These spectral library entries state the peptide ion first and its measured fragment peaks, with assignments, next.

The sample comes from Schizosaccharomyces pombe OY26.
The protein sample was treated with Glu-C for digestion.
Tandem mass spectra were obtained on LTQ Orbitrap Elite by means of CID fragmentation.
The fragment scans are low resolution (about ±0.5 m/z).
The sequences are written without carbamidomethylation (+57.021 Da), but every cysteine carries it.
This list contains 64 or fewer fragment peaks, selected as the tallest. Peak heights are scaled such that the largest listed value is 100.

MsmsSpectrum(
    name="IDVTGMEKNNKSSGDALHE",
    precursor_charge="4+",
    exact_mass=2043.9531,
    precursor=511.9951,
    productMz=[183.06, 201.07, 229.03, 285.15, 380.19, 441.54, 468.97, 476.28, 481.11, 481.75, 483.22, 485.10, 485.79, 486.81, 534.37, 539.74, 544.86, 548.29, 553.18, 557.57, 559.33, 563.52, 567.64, 573.57, 576.17, 577.59, 584.99, 586.21, 586.96, 589.87, 591.18, 594.49, 595.87, 600.76, 602.03, 602.73, 605.34, 606.57, 609.90, 614.44, 624.29, 633.19, 634.02, 634.87, 638.99, 641.36, 644.95, 646.14, 650.31, 651.23, 653.77, 654.56, 660.69, 661.36, 662.01, 694.29, 702.74, 728.27, 809.10, 815.29, 816.19, 824.89, 859.59, 860.59],
    relInt=[3, 2, 5, 2, 1, 2, 4, 2, 2, 6, 2, 1, 38, 1, 1, 9, 2, 2, 3, 6, 1, 2, 3, 30, 8, 1, 2, 2, 1, 2, 3, 2, 4, 11, 2, 2, 4, 100, 2, 2, 2, 5, 2, 1, 13, 2, 97, 3, 2, 2, 2, 4, 2, 1, 11, 1, 2, 2, 6, 3, 2, 2, 4, 1],
    assignment=["", "a2", "b2", "", "", "", "", "", "", "", "", "", "b9-H2O^2", "", "", "y15^3", "", "", "", "", "", "", "", "y16^3", "", "", "", "", "", "", "", "", "", "y17-NH3^3 or y17-H2O^3", "", "", "", "y17^3 or b11-H2O^2", "", "", "", "", "", "", "y18-NH3^3 or y18-H2O^3", "", "y18^3", "", "", "", "", "", "", "", "", "", "b13^2", "", "", "", "", "", "y16^2", ""]
)
Chance of being right: 0.99

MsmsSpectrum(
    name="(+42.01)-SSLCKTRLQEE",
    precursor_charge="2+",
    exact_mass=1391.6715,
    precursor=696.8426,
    productMz=[241.06, 258.98, 266.13, 284.27, 289.21, 302.22, 312.27, 330.10, 387.13, 429.52, 438.27, 458.82, 485.49, 499.67, 503.33, 515.42, 523.60, 532.53, 541.33, 545.11, 550.57, 558.74, 581.80, 589.05, 606.00, 609.54, 614.23, 614.87, 623.46, 624.77, 627.51, 628.53, 632.50, 642.64, 652.02, 656.58, 657.31, 658.17, 674.51, 719.37, 739.38, 756.59, 757.41, 758.54, 770.37, 775.39, 776.55, 787.47, 859.44, 875.47, 876.43, 886.59, 903.50, 904.51, 916.48, 917.64, 988.58, 989.55, 1046.60, 1063.57, 1064.72, 1116.58, 1117.54, 1132.53],
    relInt=[9, 10, 7, 9, 8, 8, 20, 17, 15, 6, 9, 8, 7, 7, 18, 6, 13, 33, 11, 12, 7, 20, 9, 15, 9, 15, 15, 18, 61, 8, 12, 15, 47, 8, 9, 8, 20, 12, 8, 8, 7, 14, 15, 13, 14, 100, 31, 19, 9, 24, 14, 12, 61, 26, 16, 8, 27, 8, 10, 57, 19, 18, 12, 7],
    assignment=["", "", "", "", "", "a3", "", "b3", "y3-H2O", "", "", "", "", "", "", "", "", "y8^2", "", "", "", "", "", "y9^2", "", "", "", "", "b10^2 or y10-H2O^2", "", "", "", "y10^2", "", "", "", "y5-NH3", "y5-NH3 iso1", "", "b6", "", "", "y6-H2O", "", "", "y6", "y6 iso1", "", "", "b7", "b7 iso1", "", "y7", "y7 iso1", "", "", "b8", "b8 iso1", "", "y8", "y8 iso1", "b9", "b9 iso1", ""]
)
Chance of being right: 0.99

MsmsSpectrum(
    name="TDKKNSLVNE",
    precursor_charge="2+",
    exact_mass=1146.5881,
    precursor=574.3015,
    productMz=[185.05, 214.00, 217.02, 226.05, 227.97, 244.98, 262.04, 327.29, 361.21, 392.64, 393.33, 394.60, 401.37, 414.33, 426.45, 429.81, 434.84, 435.91, 442.34, 443.72, 448.76, 457.10, 457.81, 466.28, 467.11, 469.80, 473.38, 474.98, 478.34, 479.38, 483.53, 485.66, 492.08, 501.04, 507.15, 509.83, 510.65, 517.17, 518.44, 524.02, 525.17, 526.16, 534.50, 539.13, 542.62, 543.86, 547.77, 670.43, 675.39, 769.53, 784.47, 785.35, 787.38, 788.45, 801.44, 803.46, 804.50, 868.52, 869.51, 886.53, 887.54, 914.46, 931.54, 948.55],
    relInt=[7, 7, 7, 7, 10, 27, 32, 9, 9, 10, 8, 8, 7, 8, 8, 13, 11, 12, 8, 29, 11, 7, 35, 100, 15, 17, 8, 10, 9, 10, 17, 7, 12, 53, 7, 17, 7, 13, 11, 18, 7, 16, 8, 11, 7, 25, 13, 21, 7, 8, 6, 7, 29, 10, 6, 21, 9, 13, 15, 73, 33, 9, 13, 9],
    assignment=["", "", "b2", "", "", "", "y2", "", "y3", "", "", "", "", "", "", "", "", "", "", "", "", "", "", "y8^2", "", "", "b4", "", "", "", "", "", "", "b9^2", "", "", "", "", "", "y9^2", "", "", "", "", "", "", "", "", "y6", "b7-H2O", "", "y7-H2O", "b7", "b7 iso1", "", "y7", "y7 iso1", "b8-H2O", "b8-NH3", "b8", "b8 iso1", "", "y8", ""]
)
Chance of being right: 0.99